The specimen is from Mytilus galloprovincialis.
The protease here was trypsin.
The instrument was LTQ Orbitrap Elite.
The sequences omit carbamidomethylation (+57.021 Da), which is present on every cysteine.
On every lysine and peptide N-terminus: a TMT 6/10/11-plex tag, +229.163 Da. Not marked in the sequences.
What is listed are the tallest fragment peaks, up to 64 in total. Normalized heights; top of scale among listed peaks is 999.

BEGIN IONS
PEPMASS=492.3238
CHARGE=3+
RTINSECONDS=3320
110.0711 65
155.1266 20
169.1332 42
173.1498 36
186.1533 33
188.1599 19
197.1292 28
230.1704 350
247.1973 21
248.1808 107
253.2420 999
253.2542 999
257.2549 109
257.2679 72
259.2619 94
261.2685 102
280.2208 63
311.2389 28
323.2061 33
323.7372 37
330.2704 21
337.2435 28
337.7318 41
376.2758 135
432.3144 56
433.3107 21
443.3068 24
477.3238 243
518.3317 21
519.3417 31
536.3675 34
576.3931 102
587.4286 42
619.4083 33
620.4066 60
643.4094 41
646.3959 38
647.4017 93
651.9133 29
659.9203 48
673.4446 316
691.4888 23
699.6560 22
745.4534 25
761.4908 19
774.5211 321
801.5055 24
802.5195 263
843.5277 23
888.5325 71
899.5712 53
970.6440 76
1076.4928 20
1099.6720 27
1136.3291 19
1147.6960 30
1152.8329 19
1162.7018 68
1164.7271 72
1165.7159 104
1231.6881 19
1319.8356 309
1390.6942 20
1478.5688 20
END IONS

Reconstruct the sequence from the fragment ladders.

Neutral mass 1473.950 Da (precursor m/z 492.3238, 3+).

y fragments, read from the C-terminus, starting with one water and one proton (19.018):
y1 376.2758: +357.2580 = K(+229.16)
y2 477.3238: +101.0480 = T
y3 576.3931: +99.0693 = V
y4 673.4446: +97.0515 = P
y5 801.5055: +128.0609 = Q
y6 888.5325: +87.0270 = S
MH+ - last y ion: 586.42 = K(+229.16) with the terminal +229.16

b series, read from the N-terminus, beginning at a proton (1.007):
b1 587.4286: +586.4213 = K(+229.16) with the terminal +229.16
b3 802.5195: +215.0909 = maybe N + T, or Q + S; order not shown
b4 899.5712: +97.0517 = P
From the last b ion to the whole peptide (MH+, less water): 557.38 = an unresolved gap

The spectrum is assigned to KSQPVTK, calculated mass 1473.949 Da.

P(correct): 0.99
Assigned peaks: 230.17 whole tag; 337.73 b2^2; 376.28 y1; 477.32 y2; 576.39 y3; 587.43 b1; 673.44 y4; 774.52 a3; 801.51 y5; 802.52 b3; 888.53 y6; 899.57 b4